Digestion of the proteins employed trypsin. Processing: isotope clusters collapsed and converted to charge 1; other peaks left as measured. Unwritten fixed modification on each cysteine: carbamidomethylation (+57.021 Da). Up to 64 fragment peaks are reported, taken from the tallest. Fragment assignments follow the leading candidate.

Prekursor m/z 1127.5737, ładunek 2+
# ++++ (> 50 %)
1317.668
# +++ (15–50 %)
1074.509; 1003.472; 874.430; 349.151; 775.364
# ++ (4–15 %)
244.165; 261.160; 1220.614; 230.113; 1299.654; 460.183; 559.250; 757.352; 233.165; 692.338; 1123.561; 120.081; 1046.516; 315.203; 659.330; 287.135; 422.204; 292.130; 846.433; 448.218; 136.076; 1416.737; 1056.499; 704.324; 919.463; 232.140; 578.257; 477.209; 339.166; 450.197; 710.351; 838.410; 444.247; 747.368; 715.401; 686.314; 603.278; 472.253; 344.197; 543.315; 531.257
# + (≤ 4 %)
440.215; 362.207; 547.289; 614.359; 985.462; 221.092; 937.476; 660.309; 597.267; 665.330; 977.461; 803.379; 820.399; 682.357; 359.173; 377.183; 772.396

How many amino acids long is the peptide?
21 amino acid residues.

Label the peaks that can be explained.
y2 +PK	244.165
y3 +A	315.203
y4 +E	444.247
y5 +V	543.315
y7 +TA	715.401
y11	1123.561
y12 +P	1220.614
y13 +P	1317.668
y14 +V	1416.737
b2 +LF	261.160
b3 +T	362.207
b5 +QG	547.289
b6 +Y	710.351
b7 +Q	838.410
b8 +V	937.476
y13-H2O	1299.654
y17-NH3++	874.430
b3-H2O	344.197
b4-H2O	472.253
b6-H2O	692.338
b7-H2O	820.399
b8-H2O	919.463
a2	233.165
a6	682.357
int. GY	221.092
int. TQ	230.113
int. TQG	287.135
int. YQ	292.130
int. PPGS	339.166
int. QGY	349.151
int. FTQ-H2O	359.173
int. FTQ	377.183
int. PPGST	440.215
int. GYQV	448.218
int. TQGY	450.197
int. QGYQ	477.209
int. PPGSTY	603.278
immonium F	120.081
immonium Y	136.076

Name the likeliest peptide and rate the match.
LFTQGYQVPPGSTYTAVEAPK - 0.99

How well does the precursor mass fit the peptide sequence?
The theoretical m/z is 1127.5732, which gives an error of +0.5 ppm.

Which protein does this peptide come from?
Complex I-49kD (LOC118280265, A0A9R0ESA1, Spodoptera frugiperda), residues 389 to 409 (shared; other genes: 1).

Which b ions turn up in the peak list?
b2, b3, b5, b6, b7 and b8.

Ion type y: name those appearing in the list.
y2, y3, y4, y5, y7, y11, y12, y13 and y14.